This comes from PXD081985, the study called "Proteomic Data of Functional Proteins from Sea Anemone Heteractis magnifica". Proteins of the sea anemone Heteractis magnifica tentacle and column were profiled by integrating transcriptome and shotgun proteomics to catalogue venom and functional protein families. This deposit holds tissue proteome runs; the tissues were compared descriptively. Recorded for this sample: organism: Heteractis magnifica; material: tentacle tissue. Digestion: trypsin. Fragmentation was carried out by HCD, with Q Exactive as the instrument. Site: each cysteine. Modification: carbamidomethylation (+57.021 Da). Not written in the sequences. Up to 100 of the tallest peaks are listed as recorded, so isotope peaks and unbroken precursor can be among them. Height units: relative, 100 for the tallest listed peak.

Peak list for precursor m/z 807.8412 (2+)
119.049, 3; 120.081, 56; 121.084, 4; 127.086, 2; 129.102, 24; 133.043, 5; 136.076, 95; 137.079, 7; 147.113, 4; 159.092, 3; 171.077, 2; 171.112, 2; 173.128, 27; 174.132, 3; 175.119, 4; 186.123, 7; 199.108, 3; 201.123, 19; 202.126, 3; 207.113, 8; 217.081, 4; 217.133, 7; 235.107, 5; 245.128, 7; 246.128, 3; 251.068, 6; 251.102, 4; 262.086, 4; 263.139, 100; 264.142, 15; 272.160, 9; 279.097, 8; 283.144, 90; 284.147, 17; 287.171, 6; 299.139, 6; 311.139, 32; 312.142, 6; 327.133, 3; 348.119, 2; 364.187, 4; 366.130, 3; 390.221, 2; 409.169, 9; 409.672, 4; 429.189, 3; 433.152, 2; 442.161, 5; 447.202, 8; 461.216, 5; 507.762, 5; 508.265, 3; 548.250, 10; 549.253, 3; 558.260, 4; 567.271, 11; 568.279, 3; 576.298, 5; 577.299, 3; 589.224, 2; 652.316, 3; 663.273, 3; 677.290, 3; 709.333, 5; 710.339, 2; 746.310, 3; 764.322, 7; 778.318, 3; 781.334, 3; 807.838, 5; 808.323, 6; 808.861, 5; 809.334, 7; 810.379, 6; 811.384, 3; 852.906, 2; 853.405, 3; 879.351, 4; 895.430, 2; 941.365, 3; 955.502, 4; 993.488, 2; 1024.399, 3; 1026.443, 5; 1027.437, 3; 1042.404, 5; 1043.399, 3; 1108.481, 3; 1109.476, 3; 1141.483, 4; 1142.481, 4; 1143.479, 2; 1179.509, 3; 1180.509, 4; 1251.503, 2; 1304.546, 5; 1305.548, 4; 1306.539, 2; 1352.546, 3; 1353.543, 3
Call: FYYDSETGKCTPF [99%]
Modifications: only the fixed ones
Formula: C74H99N15O24S
Monoisotopic mass: 1613.6708 Da
Mass error: -1.8 ppm
Backbone bonds with an ion: 8 of 12
Termini: one end was not made by the enzyme
Fragment ions:
m/z 120.08: immonium F
m/z 121.08: immonium F+i
m/z 133.04: immonium C(cam)
m/z 136.08: immonium Y
m/z 137.08: immonium Y+i
m/z 171.11: internal TP-CO
m/z 186.12: internal GK
m/z 199.11: internal TP
m/z 217.08: internal SE
m/z 245.13: y2-H2O
m/z 251.10: internal YD-CO
m/z 262.09: internal CT
m/z 263.14: y2
m/z 264.14: y2+i
m/z 279.10: internal YD
m/z 283.14: a2
m/z 284.15: a2+i
m/z 287.17: internal TGK
m/z 299.14: internal YY-CO
m/z 311.14: b2
m/z 312.14: b2+i
m/z 327.13: internal YY
m/z 348.12: internal YDS-H2O
m/z 364.19: y3
m/z 366.13: internal YDS
m/z 442.16: internal YYD
m/z 447.20: internal TGKC
m/z 589.22: b4
m/z 652.32: y5
m/z 709.33: y6
m/z 710.34: y6+i
m/z 807.84: p^2
m/z 810.38: y7
m/z 811.38: y7+i
m/z 1141.48: y10
m/z 1142.48: y10+i
m/z 1143.48: y10+2i
m/z 1251.50: b10
m/z 1304.55: y11
m/z 1305.55: y11+i
m/z 1352.55: b11
m/z 1353.54: b11+i